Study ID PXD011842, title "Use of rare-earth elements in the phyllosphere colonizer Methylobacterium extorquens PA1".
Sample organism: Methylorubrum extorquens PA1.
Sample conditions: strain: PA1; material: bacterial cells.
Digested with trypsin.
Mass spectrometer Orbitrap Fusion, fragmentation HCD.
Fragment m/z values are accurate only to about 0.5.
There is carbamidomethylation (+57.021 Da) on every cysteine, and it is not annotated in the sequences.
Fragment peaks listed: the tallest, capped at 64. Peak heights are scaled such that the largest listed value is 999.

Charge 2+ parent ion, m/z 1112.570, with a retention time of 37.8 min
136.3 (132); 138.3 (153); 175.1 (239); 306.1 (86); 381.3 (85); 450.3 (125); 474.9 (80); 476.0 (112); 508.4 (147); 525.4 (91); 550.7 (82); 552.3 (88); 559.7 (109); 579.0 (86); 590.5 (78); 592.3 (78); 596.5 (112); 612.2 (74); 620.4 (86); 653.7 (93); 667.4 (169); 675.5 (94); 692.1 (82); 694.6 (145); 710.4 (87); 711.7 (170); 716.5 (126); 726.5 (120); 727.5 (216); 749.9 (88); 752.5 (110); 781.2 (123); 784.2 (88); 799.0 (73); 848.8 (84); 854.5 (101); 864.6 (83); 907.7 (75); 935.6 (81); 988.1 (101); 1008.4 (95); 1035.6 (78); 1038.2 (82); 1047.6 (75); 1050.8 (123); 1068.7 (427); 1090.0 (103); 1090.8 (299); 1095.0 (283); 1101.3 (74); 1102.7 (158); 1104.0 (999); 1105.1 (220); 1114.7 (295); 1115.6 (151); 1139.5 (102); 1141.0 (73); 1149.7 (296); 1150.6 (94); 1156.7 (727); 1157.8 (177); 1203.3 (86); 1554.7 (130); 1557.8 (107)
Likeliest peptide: GPQVTAVNSVDTSTAEAAPPRR
Certainty: 90%
Chemical formula: C92H154N30O34
Monoisotopic mass: 2223.1244 Da
Explained intensity: 39%
Bonds covered: 8 of 21
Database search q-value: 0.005
Measured neutral mass: 2223.125 Da
Marked peaks: 175.1 y1, 525.4 y4, 596.5 y5, 667.4 y6, 1156.7 y11, 579.0 y11++, 1035.6 y20++, 653.7 b7, 854.5 b9, 1068.7 b11, 1557.8 b16, 508.4 y4-NH3, 1554.7 y15-NH3, 935.6 b10-H2O, 1104.0 p-H2O++, 1157.8 y11 13C